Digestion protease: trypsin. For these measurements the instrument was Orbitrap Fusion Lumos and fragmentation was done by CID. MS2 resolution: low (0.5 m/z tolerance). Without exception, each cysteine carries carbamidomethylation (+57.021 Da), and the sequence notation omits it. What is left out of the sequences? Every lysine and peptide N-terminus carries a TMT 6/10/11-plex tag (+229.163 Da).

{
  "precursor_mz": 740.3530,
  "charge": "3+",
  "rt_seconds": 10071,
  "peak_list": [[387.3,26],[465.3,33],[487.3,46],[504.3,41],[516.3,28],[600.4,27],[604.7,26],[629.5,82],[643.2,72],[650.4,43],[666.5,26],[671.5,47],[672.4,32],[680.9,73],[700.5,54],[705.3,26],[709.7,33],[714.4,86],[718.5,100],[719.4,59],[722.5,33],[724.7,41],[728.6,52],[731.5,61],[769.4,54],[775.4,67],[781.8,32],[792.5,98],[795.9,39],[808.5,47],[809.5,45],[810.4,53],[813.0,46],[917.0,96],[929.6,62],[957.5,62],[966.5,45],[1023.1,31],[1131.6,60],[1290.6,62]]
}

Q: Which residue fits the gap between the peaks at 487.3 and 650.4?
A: The match is tyrosine (Y): gap 163.1, residue mass 163.1.

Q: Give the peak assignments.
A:
  387.3 y3
  487.3 b3
  516.3 y4
  629.5 y5
  650.4 b4
  705.3 y11^2+ or b10-H2O^2+
  714.4 b10^2+
  792.5 y6
  795.9 b11^2+
  810.4 b5
  917.0 b13^2+
  929.6 y7
  957.5 b6
  966.5 b14^2+
  1023.1 b15^2+
  1131.6 y9
  1290.6 b9

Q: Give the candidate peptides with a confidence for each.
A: DAAYCFMSDHYLEVLR (99%)

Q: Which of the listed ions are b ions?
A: b3, b4, b5, b6, b9, b10, b11, b13, b14 and b15.